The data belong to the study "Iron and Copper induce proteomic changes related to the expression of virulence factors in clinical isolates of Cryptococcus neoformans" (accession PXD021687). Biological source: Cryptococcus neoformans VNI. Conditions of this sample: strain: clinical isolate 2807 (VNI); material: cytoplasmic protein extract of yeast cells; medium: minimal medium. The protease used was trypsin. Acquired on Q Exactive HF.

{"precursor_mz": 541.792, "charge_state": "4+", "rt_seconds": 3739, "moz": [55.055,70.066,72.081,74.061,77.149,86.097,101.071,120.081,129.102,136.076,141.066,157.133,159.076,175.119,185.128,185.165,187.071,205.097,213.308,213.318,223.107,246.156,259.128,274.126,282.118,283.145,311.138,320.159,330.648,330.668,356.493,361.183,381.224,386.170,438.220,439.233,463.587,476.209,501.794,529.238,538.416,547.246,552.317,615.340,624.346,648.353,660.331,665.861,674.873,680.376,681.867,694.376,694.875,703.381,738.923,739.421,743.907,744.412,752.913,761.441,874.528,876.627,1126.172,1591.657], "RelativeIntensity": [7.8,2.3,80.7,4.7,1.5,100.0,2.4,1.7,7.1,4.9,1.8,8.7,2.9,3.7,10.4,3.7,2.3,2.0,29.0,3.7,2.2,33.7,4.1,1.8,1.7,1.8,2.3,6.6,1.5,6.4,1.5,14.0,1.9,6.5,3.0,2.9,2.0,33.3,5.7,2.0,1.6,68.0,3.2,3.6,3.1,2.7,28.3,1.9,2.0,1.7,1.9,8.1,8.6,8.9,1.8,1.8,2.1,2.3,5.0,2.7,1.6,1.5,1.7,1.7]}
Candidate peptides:
* SGHRPLLIQTSGTGVLADDAR 99%
PTMs: none; Chemical formula: C91H154N30O31; Calculated mass: 2163.1396 Da; Matched intensity: 82%; Bond coverage: 16 of 20; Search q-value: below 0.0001; Protein match: NAD dependent epimerase/dehydratase (CNAG_02673, J9VN50); Position in protein: 108-128; Organism: Cryptococcus neoformans; Order taken from the database: S1-H3, P5-L6, S11-G12
Annotation:
  86.097 imm(L/I)
  72.081 imm(V)
  547.246 y5
  246.156 y2
  476.209 y4
  660.331 y6
  361.183 y3
  185.128 internal LA
  703.381 b14++
  157.133 internal LA-CO
  694.875 b14-H2O++ M+1
  694.376 b14-H2O++
  330.668 y6++
  501.794 b9++
  752.913 b15++
  74.061 imm(T)
  175.119 y1
  615.340 b12-H2O++
  552.317 b10++
  624.346 b12++
  438.220 b4
  159.076 internal GT
  648.353 b6
  761.441 b7
  101.071 imm(Q)
  70.066 imm(P)
  187.071 internal AD
  744.412 b7-NH3
  743.907 b15-H2O++
  529.238 y5-H2O
  674.873 b13++
  665.861 b13-H2O++
  381.224 b7++
  274.126 y5++
  141.066 internal GT-H2O
  282.118 b3
  874.528 b8